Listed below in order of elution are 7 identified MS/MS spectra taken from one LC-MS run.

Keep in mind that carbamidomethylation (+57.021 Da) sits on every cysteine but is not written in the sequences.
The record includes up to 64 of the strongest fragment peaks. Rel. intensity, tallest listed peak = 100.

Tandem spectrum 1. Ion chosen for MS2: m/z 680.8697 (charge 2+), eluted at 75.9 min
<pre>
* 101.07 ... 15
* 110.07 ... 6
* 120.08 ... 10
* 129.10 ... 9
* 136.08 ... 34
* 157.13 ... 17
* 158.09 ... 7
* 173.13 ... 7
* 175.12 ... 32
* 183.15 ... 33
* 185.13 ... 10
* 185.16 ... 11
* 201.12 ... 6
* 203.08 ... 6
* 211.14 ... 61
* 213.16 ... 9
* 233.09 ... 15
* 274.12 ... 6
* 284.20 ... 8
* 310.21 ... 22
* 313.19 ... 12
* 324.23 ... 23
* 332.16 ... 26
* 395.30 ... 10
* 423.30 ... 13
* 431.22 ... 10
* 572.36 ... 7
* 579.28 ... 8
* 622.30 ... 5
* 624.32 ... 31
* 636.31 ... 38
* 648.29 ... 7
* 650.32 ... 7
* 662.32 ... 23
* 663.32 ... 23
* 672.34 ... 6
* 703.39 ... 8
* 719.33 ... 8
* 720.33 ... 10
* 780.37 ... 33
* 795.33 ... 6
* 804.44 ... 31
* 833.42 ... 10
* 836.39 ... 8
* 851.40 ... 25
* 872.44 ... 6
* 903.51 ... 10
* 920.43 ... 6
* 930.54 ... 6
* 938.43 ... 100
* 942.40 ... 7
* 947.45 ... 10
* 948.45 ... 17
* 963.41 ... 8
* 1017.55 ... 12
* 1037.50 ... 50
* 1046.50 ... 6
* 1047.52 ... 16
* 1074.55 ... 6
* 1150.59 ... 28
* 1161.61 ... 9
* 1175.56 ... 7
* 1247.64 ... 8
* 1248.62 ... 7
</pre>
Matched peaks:
* 175.12 = y_1
* 622.30 = y_6
* 780.37 = y_8
* 851.40 = y_9
* 938.43 = y_10
* 1037.50 = y_11
* 1150.59 = y_12
* 1247.64 = y_13
* 624.32 = y_13++
* 211.14 = b_2
* 324.23 = b_3
* 423.30 = b_4
* 158.09 = y_1-NH3
* 920.43 = y_10-H2O
* 183.15 = a_2
* 395.30 = a_4
* 185.16 = int LV-CO
* 203.08 = int AM
* 213.16 = int LV
* 310.21 = int PLV
Best hit: IPLVSATGSTAMGR
Estimated probability: 99%
Next best: none close
Modified residues: none | Bonds covered: 8 of 13
Apparently also in the isolation window: AIQVDLADADATR, charge 2, m/z 679.85; its peaks: b_2 185.13, b_3 313.19, y_6 648.29, y_7 719.33, y_9 947.45, y_10 1046.50

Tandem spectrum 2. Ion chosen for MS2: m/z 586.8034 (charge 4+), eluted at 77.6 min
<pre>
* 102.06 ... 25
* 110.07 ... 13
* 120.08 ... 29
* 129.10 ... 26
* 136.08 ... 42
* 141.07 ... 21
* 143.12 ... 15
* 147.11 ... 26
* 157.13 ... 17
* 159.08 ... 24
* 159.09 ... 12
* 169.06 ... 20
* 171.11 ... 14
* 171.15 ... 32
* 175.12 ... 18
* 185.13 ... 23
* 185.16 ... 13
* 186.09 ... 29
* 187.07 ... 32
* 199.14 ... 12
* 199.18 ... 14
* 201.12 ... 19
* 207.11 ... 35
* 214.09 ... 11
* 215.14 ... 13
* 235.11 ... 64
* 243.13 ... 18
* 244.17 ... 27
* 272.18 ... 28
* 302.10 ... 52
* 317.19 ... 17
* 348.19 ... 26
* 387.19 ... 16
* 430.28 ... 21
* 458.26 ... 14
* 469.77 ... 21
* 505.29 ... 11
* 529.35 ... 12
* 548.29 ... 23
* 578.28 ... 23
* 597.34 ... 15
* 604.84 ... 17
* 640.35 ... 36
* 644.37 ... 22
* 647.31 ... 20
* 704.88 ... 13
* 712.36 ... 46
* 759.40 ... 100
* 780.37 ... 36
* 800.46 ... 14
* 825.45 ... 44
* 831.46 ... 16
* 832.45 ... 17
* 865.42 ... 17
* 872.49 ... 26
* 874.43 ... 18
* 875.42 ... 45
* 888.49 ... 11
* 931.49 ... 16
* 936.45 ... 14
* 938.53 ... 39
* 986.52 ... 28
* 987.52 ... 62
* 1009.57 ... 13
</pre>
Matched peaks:
* 147.11 = y_1
* 244.17 = y_2
* 348.19 = y_6++
* 548.29 = y_10++
* 604.84 = y_11++
* 640.35 = y_12++
* 704.88 = y_13++
* 187.07 = b_2
* 865.42 = b_9
* 936.45 = b_10
* 129.10 = y_1-H2O
* 169.06 = b_2-H2O
* 159.08 = a_2
* 102.06 = immonium E
* 110.07 = immonium H
Best hit: ADGLHLSGNAEALSEAIDKHAPK
Estimated probability: 90%
Next best: none close
Modified residues: none | Bonds covered: 9 of 22
Apparently also in the isolation window: ADDIDDVIAAR, charge 2, m/z 587.29; its peaks: y_1 175.12, b_3 302.10, y_3 317.19, y_4 430.28, y_6 644.37, y_7 759.40, y_9 987.52

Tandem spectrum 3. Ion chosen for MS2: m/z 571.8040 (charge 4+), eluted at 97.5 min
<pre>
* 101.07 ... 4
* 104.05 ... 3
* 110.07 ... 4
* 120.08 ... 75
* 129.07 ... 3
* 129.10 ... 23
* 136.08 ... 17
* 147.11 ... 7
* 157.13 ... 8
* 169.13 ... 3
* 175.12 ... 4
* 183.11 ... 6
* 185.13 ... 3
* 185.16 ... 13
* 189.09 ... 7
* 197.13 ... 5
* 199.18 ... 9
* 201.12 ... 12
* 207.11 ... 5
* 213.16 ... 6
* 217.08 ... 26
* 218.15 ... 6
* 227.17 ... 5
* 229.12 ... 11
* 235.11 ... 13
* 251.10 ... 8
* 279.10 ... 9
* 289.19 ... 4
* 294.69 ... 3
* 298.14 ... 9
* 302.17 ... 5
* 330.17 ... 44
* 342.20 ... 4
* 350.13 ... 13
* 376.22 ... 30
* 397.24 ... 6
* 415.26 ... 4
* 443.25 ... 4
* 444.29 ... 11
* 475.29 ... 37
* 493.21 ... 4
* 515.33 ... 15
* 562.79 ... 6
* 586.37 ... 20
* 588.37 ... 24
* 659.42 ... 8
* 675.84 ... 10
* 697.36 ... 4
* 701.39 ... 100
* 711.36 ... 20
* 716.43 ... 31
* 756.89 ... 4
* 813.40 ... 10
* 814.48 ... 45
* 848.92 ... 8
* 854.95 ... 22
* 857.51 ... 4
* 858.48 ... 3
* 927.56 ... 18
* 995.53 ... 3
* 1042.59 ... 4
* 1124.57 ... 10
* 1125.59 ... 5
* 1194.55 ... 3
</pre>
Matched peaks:
* 147.11 = y_1
* 218.15 = y_2
* 289.19 = y_3
* 376.22 = y_4
* 475.29 = y_5
* 588.37 = y_6
* 294.69 = y_6++
* 659.42 = y_7
* 716.43 = y_8
* 858.48 = b_8
* 995.53 = b_9
* 1124.57 = b_10
* 562.79 = b_10++
* 675.84 = b_12++
* 711.36 = b_13++
* 813.40 = b_15++
* 848.92 = b_16++
* 129.10 = y_1-H2O
* 201.12 = y_2-NH3
* 298.14 = int PEA
* 104.05 = immonium M
* 110.07 = immonium H
* 120.08 = immonium F
Best hit: KVLSDMAIHEPEAFGALVSAAK
Estimated probability: 99%
Next best: none close
Modified residues: none | Bonds covered: 13 of 21
Apparently also in the isolation window: TDLIDAAGLVR, charge 2, m/z 572.32; its peaks: y_1 175.12, b_2 217.08, b_3 330.17, b_4 443.25, y_4 444.29, y_5 515.33, y_6 586.37, y_7 701.39, y_8 814.48, y_9 927.56, y_10 1042.59

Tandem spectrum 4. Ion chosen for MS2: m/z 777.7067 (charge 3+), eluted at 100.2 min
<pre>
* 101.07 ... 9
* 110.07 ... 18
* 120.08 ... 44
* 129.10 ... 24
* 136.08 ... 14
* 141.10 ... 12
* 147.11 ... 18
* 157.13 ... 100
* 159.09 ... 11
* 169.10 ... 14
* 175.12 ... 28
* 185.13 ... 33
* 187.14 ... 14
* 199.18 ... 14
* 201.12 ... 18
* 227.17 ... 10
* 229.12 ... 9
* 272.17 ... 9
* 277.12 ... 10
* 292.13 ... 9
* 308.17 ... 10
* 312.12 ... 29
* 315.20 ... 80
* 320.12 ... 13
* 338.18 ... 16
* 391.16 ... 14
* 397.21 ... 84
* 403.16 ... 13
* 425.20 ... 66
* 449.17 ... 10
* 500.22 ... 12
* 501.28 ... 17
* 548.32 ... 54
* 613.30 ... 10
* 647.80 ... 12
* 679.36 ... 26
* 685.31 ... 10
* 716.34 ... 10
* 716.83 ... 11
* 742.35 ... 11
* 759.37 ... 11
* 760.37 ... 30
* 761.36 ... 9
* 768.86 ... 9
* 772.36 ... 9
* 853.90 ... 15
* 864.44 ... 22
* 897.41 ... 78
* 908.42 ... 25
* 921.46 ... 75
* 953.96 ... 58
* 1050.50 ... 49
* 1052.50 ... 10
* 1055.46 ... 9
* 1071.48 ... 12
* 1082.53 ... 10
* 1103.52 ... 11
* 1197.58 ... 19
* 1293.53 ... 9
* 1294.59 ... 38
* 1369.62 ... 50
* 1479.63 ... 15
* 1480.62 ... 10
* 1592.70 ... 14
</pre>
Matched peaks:
* 147.11 = y_1
* 315.20 = y_3
* 501.28 = y_4
* 1082.53 = y_9
* 1294.59 = y_11
* 716.34 = y_12++
* 853.90 = y_14++
* 897.41 = y_15++
* 953.96 = y_16++
* 312.12 = b_3
* 425.20 = b_4
* 129.10 = y_1-H2O
* 201.12 = y_2-NH3
* 1369.62 = b_12-NH3
* 685.31 = b_12-NH3++
* 397.21 = a_4
* 500.22 = int SFQH
* 101.07 = immonium Q
* 110.07 = immonium H
* 120.08 = immonium F
* 159.09 = immonium W
* 716.83 = y_12++ M+1
Best hit: (-17.03)-QEAIISFQHPDHDTEVWPAK
Estimated probability: 99%
Next best: none close
Modified residues: cyclisation to pyroglutamate on the N-terminus | Bonds covered: 10 of 19

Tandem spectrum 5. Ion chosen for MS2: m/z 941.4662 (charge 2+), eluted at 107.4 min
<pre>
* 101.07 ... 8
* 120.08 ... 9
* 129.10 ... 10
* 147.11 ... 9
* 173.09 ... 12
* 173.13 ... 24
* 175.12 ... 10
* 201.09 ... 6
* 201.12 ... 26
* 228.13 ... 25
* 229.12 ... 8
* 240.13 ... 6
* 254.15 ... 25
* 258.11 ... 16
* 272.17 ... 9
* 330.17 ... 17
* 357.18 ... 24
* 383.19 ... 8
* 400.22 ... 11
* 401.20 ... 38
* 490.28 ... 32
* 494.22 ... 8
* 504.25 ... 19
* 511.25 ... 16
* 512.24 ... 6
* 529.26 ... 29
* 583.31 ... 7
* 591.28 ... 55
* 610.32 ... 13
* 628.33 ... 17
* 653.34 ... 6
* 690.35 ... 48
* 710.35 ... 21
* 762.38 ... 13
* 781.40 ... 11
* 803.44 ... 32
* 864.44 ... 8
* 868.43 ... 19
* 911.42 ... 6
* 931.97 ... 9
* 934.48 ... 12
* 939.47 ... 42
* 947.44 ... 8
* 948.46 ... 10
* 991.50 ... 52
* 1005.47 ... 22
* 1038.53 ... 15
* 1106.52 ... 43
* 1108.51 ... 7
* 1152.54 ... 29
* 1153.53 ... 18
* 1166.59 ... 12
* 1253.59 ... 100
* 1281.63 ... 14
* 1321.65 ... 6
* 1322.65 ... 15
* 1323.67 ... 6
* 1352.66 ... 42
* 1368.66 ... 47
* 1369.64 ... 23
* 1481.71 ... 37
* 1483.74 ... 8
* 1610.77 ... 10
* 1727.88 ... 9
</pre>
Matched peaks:
* 175.12 = y_1
* 490.28 = y_4
* 653.34 = y_5
* 710.35 = y_6
* 781.40 = y_7
* 868.43 = y_8
* 939.47 = y_9
* 1038.53 = y_10
* 1166.59 = y_11
* 1281.63 = y_12
* 1368.66 = y_13
* 201.12 = b_2
* 330.17 = b_3
* 401.20 = b_4
* 383.19 = b_4-H2O
* 583.31 = b_6-H2O
* 173.13 = a_2
* 101.07 = immonium Q
* 120.08 = immonium F
Best hit: SIEAISDQVASAGYPFAR
Estimated probability: 99%
Next best: none close
Modified residues: none | Bonds covered: 14 of 17
Apparently also in the isolation window: ATVQEVFDGMIVSSQNR, charge 2, m/z 940.96; its peaks: b_2 173.09, b_4 400.22, b_5 529.26, y_5 591.28, b_6 628.33, y_6 690.35, y_7 803.44, y_8 934.48, y_9 991.50, y_10 1106.52, y_11 1253.59, y_12 1352.66, y_13 1481.71

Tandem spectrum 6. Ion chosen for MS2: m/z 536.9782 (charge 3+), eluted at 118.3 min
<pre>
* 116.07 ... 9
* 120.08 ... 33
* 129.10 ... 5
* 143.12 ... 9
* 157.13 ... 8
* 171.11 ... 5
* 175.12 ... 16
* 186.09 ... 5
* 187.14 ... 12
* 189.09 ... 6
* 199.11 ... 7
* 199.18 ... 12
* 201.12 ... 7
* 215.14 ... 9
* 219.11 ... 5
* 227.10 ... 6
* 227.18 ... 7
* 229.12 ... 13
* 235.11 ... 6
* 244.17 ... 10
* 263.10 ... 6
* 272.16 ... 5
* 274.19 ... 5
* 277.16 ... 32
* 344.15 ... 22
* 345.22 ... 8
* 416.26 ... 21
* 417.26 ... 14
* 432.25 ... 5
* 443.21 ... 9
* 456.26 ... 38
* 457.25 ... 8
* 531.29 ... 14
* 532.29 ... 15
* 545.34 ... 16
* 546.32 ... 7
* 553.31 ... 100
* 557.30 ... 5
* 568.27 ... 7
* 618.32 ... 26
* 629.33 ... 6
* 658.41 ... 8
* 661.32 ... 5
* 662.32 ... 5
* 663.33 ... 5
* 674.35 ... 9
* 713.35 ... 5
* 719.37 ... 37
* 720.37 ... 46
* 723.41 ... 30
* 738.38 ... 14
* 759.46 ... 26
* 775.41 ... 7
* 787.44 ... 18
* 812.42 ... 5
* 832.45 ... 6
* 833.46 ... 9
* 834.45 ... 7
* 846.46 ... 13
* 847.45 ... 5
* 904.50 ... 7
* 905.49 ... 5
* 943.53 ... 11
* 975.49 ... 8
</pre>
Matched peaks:
* 175.12 = y_1
* 456.26 = y_4
* 553.31 = y_5
* 277.16 = y_5++
* 723.41 = y_7
* 227.18 = b_2
* 674.35 = b_6
* 787.44 = b_7
* 943.53 = b_9
* 199.18 = a_2
* 120.08 = immonium F
Best hit: LLGQFDLVGLPPSPR
Estimated probability: 99%
Next best: none close
Modified residues: none | Bonds covered: 8 of 14
Apparently also in the isolation window: IDDLVFAITSDAAVR, charge 3, m/z 535.95; its peaks: b_2 229.12, y_2 274.19, b_3 344.15, y_4 416.26, y_5 531.29, y_6 618.32, y_7 719.37, y_8 832.45

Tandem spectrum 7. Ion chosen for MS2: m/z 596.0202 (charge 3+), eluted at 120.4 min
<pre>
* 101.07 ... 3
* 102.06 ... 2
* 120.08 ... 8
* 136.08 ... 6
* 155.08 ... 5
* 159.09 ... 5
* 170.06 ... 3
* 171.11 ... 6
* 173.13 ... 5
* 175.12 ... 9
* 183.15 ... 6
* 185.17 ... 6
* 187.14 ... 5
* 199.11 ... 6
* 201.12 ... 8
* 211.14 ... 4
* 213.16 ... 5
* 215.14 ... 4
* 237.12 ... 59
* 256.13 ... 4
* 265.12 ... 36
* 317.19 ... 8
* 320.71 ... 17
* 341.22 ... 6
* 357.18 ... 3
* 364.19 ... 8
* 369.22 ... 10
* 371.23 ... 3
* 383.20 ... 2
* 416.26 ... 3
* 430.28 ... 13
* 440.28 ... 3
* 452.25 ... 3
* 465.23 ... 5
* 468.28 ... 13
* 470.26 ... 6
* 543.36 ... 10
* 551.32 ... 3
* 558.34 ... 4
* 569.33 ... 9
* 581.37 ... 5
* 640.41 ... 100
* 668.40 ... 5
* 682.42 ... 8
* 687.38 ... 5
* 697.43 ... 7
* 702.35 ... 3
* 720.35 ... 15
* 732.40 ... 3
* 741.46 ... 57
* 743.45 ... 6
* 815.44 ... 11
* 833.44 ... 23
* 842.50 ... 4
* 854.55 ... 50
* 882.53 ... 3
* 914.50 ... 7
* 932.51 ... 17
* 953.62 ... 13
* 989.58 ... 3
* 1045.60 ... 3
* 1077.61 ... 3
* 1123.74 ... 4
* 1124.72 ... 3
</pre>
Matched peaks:
* 175.12 = y_1
* 317.19 = y_3
* 430.28 = y_4
* 543.36 = y_5
* 640.41 = y_6
* 320.71 = y_6++
* 741.46 = y_7
* 371.23 = y_7++
* 854.55 = y_8
* 953.62 = y_9
* 265.12 = b_2
* 364.19 = b_3
* 465.23 = b_4
* 720.35 = b_7
* 833.44 = b_8
* 932.51 = b_9
* 702.35 = b_7-H2O
* 815.44 = b_8-H2O
* 914.50 = b_9-H2O
* 237.12 = a_2
* 171.11 = int GL
* 173.13 = int VT-CO
* 183.15 = int PL-CO
* 185.17 = int LV-CO
* 187.14 = int IT-CO
* 199.11 = int TP
* 201.12 = int VT
* 211.14 = int PL
* 213.16 = int LV
* 215.14 = int IT
* 256.13 = int PTG
* 357.18 = int TPTG
* 369.22 = int PTGL
* 468.28 = int PTGLV
* 581.37 = int PTGLVI
* 136.08 = immonium Y
Best hit: TYVTPTGLVITPLLAAR
Estimated probability: 99%
Next best: none close
Modified residues: none | Bonds covered: 12 of 16

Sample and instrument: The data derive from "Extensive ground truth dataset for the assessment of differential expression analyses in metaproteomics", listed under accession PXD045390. The digestion used trypsin. Instrument: Orbitrap Exploris 480, HCD.